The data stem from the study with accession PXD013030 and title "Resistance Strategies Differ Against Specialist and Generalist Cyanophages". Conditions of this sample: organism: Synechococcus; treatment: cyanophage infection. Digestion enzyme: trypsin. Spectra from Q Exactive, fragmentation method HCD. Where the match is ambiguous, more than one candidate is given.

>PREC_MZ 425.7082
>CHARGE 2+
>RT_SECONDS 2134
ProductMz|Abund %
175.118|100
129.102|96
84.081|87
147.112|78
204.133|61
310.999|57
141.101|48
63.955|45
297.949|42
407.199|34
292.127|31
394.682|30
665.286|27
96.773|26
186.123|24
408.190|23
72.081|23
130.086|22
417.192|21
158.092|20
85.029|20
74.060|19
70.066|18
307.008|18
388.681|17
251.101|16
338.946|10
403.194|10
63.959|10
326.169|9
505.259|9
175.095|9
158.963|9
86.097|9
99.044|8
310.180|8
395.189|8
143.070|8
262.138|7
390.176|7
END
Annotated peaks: {"74.060": "imm T", "84.081": "imm K-17", "129.102": "y1-18", "130.086": "y1-17", "147.112": "y1", "186.123": "b1", "204.133": "y2", "417.192": "b3", "505.259": "y5", "665.286": "y6"}
Best hit: [+57.0215]-KC[+57.0215]ATEGK
Probability: 55%
Other candidates: K[+57.0215]C[+57.0215]ATEGK, probability 35%